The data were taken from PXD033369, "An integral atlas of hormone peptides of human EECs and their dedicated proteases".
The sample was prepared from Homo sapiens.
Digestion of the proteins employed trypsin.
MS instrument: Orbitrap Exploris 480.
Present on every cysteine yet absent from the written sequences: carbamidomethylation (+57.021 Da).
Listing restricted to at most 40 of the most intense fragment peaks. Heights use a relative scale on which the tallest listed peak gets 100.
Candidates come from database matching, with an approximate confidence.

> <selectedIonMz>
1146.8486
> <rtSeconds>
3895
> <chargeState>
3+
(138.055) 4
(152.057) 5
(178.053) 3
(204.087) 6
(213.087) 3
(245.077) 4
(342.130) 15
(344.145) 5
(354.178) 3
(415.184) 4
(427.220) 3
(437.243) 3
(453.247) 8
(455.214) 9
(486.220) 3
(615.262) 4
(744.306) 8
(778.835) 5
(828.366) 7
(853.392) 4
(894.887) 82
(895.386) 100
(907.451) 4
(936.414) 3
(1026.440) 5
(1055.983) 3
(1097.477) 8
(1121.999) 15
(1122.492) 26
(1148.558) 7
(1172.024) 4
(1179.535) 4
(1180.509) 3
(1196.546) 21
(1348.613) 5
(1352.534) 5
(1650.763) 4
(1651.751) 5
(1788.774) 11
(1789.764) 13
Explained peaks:
m/z 936.414: y(8)
m/z 1352.534: y(12)
m/z 1788.774: y(16)
m/z 894.887: y(16)++
m/z 1121.999: y(20)++
m/z 245.077: b(2) +DE
m/z 344.145: b(3) +V
m/z 415.184: b(4) +A
m/z 486.220: b(5) +A
m/z 615.262: b(6) +E
m/z 744.306: b(7) +E
m/z 1026.440: b(10) +PNA
m/z 1097.477: b(11) +A
m/z 1196.546: b(12) +V
m/z 1650.763: b(16)
m/z 1179.535: b(12)-NH3
m/z 213.087: PD internal
m/z 342.130: PDE internal
m/z 354.178: PNAA internal
m/z 437.243: EIPP internal
m/z 453.247: PNAAV internal
m/z 455.214: PDEI internal
m/z 895.386: y(16)++ 13C
m/z 1122.492: y(20)++ 13C
m/z 1789.764: y(16) 13C
Likeliest peptide: DEVAAEEPNAAVPDEIPPLEGDEDASRMEEVD 0.90
Modified residues: none; Molecular formula: C142H220N36O61S; Monoisotopic mass: 3437.4940 Da; Error: +8.7 ppm; Cleavages seen: 12 of 31; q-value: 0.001; Protein match: Heat shock protein HSP 90-beta (HSP90AB1, P08238); Termini: one end was not made by the enzyme; Order not fixed by the main ion series: D1-E2, P8-A10, P13-I16, P17-E20, G21-D24, A25-D32